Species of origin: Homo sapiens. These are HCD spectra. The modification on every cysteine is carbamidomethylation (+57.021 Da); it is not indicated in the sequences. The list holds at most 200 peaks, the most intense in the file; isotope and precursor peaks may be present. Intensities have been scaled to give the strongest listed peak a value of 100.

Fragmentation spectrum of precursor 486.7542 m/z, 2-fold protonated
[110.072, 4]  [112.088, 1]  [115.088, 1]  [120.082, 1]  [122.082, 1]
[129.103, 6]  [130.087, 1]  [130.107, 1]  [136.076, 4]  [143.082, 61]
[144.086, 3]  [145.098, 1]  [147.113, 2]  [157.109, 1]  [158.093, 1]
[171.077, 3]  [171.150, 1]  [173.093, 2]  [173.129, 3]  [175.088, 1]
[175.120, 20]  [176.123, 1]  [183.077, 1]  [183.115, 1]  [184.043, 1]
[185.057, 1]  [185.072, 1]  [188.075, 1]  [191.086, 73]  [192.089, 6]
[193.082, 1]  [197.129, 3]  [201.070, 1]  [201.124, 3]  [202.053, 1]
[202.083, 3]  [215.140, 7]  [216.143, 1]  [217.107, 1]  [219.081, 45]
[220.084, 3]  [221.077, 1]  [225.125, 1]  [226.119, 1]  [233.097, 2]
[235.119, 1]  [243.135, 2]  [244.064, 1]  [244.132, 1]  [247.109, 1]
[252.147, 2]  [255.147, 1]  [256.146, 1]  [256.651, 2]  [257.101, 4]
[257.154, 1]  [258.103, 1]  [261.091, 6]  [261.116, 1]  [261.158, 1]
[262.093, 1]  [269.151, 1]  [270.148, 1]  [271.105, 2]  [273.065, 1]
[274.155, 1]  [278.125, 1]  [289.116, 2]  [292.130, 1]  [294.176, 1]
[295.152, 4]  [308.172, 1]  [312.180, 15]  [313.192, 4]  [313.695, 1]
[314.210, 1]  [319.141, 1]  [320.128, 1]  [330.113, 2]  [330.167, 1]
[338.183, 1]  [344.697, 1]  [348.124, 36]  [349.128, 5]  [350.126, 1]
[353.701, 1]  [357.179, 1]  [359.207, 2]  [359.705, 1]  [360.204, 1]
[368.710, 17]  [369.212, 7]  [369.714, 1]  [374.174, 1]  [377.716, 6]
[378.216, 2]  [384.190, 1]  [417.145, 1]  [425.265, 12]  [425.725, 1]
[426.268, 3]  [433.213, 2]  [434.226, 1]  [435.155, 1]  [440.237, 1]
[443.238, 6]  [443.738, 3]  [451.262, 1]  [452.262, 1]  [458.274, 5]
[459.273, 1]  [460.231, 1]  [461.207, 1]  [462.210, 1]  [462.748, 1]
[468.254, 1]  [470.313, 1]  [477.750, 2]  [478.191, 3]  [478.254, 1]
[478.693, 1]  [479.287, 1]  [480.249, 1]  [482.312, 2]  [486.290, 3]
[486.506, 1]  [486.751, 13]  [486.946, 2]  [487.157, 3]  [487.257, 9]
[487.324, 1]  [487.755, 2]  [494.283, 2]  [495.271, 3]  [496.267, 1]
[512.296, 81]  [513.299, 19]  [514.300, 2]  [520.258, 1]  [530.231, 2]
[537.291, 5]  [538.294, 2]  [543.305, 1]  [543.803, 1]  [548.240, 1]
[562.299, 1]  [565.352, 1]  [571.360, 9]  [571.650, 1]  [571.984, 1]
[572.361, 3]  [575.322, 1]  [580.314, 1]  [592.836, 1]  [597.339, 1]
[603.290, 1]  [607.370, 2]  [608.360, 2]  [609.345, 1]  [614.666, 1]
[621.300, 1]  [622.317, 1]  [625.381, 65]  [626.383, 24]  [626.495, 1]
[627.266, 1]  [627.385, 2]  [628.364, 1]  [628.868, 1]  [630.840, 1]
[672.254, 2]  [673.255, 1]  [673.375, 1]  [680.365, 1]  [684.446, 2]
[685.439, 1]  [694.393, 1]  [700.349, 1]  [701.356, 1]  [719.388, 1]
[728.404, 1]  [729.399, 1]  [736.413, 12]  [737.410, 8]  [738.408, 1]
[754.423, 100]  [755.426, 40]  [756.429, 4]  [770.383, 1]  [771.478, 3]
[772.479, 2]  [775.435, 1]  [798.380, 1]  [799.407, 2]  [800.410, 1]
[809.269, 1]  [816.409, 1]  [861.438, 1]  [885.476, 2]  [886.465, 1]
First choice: SMEISIHR (confidence 99%)
Formula: C40H69N13O13S; Precursor error: +8.2 ppm; Taxon: Homo sapiens
Ions assigned:
  110.072 imm(H)
  112.088 imm(R-NH3)
  157.109 y1-H2O
  158.093 y1-NH3
  173.129 internal-IS-CO
  175.120 y1
  176.123 y1 13C
  183.115 internal-IS-H2O
  191.086 a2
  192.089 a2 13C
  201.070 b2-H2O
  201.124 internal-IS
  215.140 internal-EI-CO
  216.143 internal-EI-CO 13C
  219.081 b2
  220.084 b2 13C
  225.125 internal-EI-H2O
  233.097 internal-ME-CO
  243.135 internal-EI
  256.651 y4^2+
  257.154 y4^2+ 13C
  261.091 internal-ME
  262.093 internal-ME 13C
  295.152 y2-NH3
  312.180 y2
  313.192 y5^2+
  313.695 y5^2+ 13C
  314.210 internal-ISI
  320.128 a3
  330.113 b3-H2O
  330.167 internal-EIS
  338.183 internal-SIH
  348.124 b3
  349.128 b3 13C
  368.710 y6-H2O^2+
  369.212 y6-H2O^2+ 13C
  369.714 y6-H2O^2+ 13C2
  374.174 internal-MEI
  377.716 y6^2+
  378.216 y6^2+ 13C
  425.265 y3
  426.268 y3 13C
  433.213 a4
  434.226 y7-H2O^2+
  443.238 y7^2+
  443.738 y7^2+ 13C
  461.207 b4
  462.210 b4 13C
  477.750 precursor-H2O^2+
  478.254 precursor-H2O^2+ 13C
  486.751 precursor^2+
  487.257 precursor^2+ 13C
  487.755 precursor^2+ 13C2
  494.283 y4-H2O
  495.271 y4-NH3
  512.296 y4
  513.299 y4 13C
  514.300 y4 13C2
  530.231 b5-H2O
  548.240 b5
  607.370 y5-H2O
  608.360 y5-NH3
  625.381 y5
  626.383 y5 13C
  627.385 y5 13C2
  736.413 y6-H2O
  737.410 y6-H2O 13C
  738.408 y6-H2O 13C2
  754.423 y6
  755.426 y6 13C
  756.429 y6 13C2
  798.380 b7